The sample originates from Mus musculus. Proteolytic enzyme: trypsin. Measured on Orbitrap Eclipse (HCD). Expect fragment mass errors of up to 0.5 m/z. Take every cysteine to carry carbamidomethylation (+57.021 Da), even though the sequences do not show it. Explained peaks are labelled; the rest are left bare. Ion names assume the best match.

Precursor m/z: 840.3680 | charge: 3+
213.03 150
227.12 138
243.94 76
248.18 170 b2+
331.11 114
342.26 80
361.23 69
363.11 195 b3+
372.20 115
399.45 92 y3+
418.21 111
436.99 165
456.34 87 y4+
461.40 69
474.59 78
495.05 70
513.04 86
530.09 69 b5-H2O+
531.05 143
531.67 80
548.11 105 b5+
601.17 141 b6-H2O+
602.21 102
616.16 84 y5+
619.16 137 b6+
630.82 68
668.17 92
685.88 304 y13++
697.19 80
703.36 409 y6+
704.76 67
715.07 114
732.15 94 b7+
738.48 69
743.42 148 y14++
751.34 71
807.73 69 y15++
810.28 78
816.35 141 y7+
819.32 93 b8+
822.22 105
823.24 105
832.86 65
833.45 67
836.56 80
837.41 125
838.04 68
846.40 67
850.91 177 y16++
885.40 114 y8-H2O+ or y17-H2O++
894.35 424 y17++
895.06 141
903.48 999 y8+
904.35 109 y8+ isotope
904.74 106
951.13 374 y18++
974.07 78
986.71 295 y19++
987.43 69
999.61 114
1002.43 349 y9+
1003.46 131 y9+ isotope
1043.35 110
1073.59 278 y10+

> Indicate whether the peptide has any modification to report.
No modifications to list.

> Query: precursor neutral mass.
The m/z less the proton mass (1.00728), all multiplied by 3, is 2518.082 Da.

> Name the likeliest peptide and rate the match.
SCDGQALSSQDPEAAVSLSCGHSR (prob. 99%)